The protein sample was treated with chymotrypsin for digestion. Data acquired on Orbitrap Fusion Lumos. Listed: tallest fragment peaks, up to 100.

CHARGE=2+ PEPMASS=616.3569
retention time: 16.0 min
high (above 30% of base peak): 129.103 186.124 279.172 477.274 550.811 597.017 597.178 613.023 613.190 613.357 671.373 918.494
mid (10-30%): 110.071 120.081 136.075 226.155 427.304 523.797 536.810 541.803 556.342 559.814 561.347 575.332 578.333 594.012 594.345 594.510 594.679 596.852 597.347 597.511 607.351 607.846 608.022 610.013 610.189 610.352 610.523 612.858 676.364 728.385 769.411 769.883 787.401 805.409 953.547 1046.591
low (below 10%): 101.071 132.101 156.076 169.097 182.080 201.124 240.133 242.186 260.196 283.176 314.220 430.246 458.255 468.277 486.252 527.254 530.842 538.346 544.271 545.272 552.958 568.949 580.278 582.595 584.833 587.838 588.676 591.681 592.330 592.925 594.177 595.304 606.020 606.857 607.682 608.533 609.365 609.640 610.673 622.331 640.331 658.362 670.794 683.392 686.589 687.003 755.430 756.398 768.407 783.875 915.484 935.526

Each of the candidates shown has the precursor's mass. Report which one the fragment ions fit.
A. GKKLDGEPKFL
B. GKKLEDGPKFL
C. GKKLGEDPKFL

Selected: B, GKKLEDGPKFL.

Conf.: almost certain
Fragment assignments: b10(2+) (550.81), y8 (918.49), b2 (186.12), b9(2+) (477.27), y2 (279.17), b6 (671.37), y9 (1046.59), immonium F (120.08), b9 (953.55), b10-18(2+) (541.80), precursor-18(2+) (607.35), y7 (805.41), y5 (561.35), y7-18 (787.40), y9(2+) (523.80), b4 (427.30), precursor-17(2+) (607.85), y6 (676.36), b5 (556.34), b7 (728.39), internal-GPK (283.18), y6-18 (658.36), internal-GPKF (430.25), b3 (314.22), b9-18(2+) (468.28), y10(2+) (587.84), b2-17 (169.10), y1 (132.10), b9-18 (935.53)